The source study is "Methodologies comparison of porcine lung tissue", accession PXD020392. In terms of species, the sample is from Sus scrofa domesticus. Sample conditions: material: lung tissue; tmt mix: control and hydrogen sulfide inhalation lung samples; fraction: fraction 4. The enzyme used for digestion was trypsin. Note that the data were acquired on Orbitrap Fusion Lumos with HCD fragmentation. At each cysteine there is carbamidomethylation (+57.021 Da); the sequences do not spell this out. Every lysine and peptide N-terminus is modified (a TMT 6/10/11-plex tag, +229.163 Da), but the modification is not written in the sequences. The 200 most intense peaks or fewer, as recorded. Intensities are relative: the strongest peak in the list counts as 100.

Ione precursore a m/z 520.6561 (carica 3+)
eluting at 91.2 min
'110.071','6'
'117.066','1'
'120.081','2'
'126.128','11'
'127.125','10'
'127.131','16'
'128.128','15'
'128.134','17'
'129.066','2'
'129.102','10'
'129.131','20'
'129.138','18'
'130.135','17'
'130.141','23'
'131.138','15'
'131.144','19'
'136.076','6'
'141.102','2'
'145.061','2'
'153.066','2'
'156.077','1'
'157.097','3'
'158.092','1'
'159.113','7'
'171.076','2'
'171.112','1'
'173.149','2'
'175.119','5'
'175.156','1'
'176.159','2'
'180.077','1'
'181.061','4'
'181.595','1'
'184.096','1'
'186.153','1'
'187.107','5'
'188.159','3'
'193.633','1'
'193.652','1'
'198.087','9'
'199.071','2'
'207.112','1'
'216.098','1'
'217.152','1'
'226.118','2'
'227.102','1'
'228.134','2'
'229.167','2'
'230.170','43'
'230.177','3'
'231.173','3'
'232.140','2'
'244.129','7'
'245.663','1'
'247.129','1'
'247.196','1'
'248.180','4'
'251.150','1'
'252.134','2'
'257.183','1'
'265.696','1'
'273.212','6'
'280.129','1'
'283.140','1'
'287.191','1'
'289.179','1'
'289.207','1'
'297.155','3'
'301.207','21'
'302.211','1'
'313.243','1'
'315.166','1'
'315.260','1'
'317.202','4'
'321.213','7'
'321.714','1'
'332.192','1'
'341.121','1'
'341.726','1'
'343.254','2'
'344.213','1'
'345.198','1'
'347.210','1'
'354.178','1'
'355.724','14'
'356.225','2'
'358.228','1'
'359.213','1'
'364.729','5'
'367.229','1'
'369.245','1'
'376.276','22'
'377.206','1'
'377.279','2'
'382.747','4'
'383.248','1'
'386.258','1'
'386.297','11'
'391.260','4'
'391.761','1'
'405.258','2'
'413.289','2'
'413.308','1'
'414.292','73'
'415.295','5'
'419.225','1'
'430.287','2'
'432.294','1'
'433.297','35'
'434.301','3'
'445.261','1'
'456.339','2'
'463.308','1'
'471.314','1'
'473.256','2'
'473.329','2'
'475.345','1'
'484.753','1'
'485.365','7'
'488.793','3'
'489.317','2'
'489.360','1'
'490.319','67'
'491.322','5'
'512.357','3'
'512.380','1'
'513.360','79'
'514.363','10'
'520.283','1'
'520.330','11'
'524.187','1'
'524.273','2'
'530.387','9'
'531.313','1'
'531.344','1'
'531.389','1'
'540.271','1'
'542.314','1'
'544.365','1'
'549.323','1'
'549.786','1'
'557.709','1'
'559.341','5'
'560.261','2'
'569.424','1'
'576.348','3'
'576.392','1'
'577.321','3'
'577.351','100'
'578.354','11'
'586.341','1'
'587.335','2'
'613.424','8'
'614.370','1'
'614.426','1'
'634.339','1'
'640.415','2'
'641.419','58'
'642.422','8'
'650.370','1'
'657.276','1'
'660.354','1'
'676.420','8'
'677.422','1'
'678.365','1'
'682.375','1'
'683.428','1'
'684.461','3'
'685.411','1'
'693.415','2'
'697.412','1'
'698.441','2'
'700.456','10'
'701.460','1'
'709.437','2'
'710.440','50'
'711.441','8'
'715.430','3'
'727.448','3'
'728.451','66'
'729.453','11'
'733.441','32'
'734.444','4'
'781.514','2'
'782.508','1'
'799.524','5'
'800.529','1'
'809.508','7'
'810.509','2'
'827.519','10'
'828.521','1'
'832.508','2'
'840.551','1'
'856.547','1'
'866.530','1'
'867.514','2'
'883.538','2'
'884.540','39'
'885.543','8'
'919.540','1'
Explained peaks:
376.276 → y1
433.297 → y2
217.152 → y2²⁺
490.319 → y3
245.663 → y3²⁺
577.351 → y4
289.179 → y4²⁺
676.420 → y5
733.441 → y6
832.508 → y7
919.540 → y8
301.207 → b1
414.292 → b2
513.360 → b3
641.419 → b4
728.451 → b5
827.519 → b6
884.540 → b7
559.341 → y4-H2O
715.430 → y6-H2O
710.440 → b5-H2O
809.508 → b6-H2O
866.530 → b7-H2O
867.514 → b7-NH3
273.212 → a1
386.297 → a2
485.365 → a3
613.424 → a4
700.456 → a5
799.524 → a6
856.547 → a7
117.066 → int SG-CO
129.102 → int VG-CO
145.061 → int SG
157.097 → int VG
159.113 → int SV-CO
187.107 → int SV
198.087 → int QS-H2O
216.098 → int QS
226.118 → int SVG-H2O
228.134 → int VQ
244.129 → int SVG
297.155 → int VQS-H2O
315.166 → int VQS
230.170 → cleaved tag
126.128 → tag reporter
127.125 → tag reporter
127.131 → tag reporter
128.128 → tag reporter
128.134 → tag reporter
129.131 → tag reporter
129.138 → tag reporter
130.135 → tag reporter
130.141 → tag reporter
131.138 → tag reporter
131.144 → tag reporter
231.173 → cleaved tag isotope
302.211 → b1 isotope
377.279 → y1 isotope
415.295 → b2 isotope
434.301 → y2 isotope
491.322 → y3 isotope
514.363 → b3 isotope
578.354 → y4 isotope
614.426 → a4 isotope
642.422 → b4 isotope
677.422 → y5 isotope
701.460 → a5 isotope
711.441 → b5-H2O isotope
729.453 → b5 isotope
734.444 → y6 isotope
800.529 → a6 isotope
810.509 → b6-H2O isotope
828.521 → b6 isotope
885.543 → b7 isotope
Assignment: AIVQSVGVSGGK, probability 99%
Elemental formula: C63[13C]8H124N16[15N]2O20 | Monoisotopic mass: 1558.9448 Da | Error: +1.0 ppm | Explained intensity: 82% | Bond coverage: 11 of 11 | From protein: Apoptosis-inducing factor 1, mitochondrial (AIFM1, A0A0B8RTX7) | Organism: Sus scrofa | Peptide ends: one end was not made by the enzyme | Order not shown by the fragments: none